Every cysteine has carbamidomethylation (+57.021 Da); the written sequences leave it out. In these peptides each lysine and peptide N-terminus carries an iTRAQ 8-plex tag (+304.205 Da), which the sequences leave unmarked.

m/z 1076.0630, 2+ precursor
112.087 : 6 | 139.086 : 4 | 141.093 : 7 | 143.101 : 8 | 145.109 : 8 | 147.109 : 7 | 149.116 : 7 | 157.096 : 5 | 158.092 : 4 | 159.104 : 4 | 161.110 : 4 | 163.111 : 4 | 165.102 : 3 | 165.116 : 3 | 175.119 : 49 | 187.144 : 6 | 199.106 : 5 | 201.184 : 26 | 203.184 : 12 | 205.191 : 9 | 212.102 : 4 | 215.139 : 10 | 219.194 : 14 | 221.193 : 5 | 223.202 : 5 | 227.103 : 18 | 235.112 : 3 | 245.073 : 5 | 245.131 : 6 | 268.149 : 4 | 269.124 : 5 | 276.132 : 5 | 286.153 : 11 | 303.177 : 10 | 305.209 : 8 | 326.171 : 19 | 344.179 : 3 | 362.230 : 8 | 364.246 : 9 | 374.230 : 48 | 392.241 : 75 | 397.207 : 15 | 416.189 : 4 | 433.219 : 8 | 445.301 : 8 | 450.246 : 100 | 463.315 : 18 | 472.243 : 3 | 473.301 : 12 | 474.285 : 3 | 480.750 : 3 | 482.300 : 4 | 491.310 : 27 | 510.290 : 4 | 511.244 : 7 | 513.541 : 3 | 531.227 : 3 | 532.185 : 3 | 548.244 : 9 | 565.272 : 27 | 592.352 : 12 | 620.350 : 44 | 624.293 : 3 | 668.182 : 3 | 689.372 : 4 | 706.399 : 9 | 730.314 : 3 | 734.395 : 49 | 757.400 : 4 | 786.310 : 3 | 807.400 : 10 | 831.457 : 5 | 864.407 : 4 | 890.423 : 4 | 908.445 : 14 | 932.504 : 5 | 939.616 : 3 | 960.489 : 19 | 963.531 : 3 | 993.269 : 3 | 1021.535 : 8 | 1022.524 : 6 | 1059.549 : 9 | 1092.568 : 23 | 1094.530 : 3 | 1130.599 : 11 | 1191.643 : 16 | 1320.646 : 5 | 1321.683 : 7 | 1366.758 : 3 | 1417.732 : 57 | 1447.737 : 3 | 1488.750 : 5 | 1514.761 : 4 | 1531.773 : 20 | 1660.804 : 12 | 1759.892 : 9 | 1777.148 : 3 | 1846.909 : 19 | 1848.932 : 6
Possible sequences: {"SVQ[Deamidated]NPEVAITLEDFQR": "99%"}
Error: -2.2 ppm; Cleavages seen: 14 of 15; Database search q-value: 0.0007; From protein: dihydroxy-acid dehydratase (PHATRDRAFT_20547, B7G0B2); Taxon: Phaeodactylum tricornutum; Neutral mass: 2150.111 Da
Marked peaks: {"y1": 175.12, "y2": 303.18, "y3": 450.25, "y4": 565.27, "y6": 807.40, "y7": 908.45, "y8": 1021.54, "y9": 1092.57, "y10": 1191.64, "y12": 1417.73, "y13": 1531.77, "y14": 1660.80, "y15": 1759.89, "b1": 392.24, "b2": 491.31, "b3": 620.35, "b4": 734.40, "b5": 831.46, "b6": 960.49, "b7": 1059.55, "b8": 1130.60, "b14": 1848.93, "y1-17": 158.09, "y2-17": 286.15, "y3-17": 433.22, "y4-17": 548.24, "y7-18": 890.42, "y13-17": 1514.76, "y13-18^2": 757.40, "b2-18": 473.30, "a1": 364.25, "a2": 463.32, "a3": 592.35, "a4": 706.40, "a6": 932.50, "int(IT-28)": 187.14, "int(PE-28)": 199.11, "int(NP)": 212.10, "int(IT)": 215.14, "int(PE)": 227.10, "int(FQ)": 276.13, "int(PEV)": 326.17, "int(TLE)": 344.18, "int(PEVA)": 397.21, "int(PEVAI)": 510.29, "imm R-17": 112.09}

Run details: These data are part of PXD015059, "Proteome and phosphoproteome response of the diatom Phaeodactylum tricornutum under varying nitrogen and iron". Source organism: Phaeodactylum tricornutum. The diatom Phaeodactylum tricornutum was grown under varying iron levels over a diel cycle, or under short-term nitrogen changes with different nitrogen sources. The proteome and phosphoproteome were profiled with iTRAQ labelling to find phosphorylation changes tied to nutrient status. Sample details: material: cells. Digestion protease: trypsin. Instrument used: LTQ Orbitrap Velos.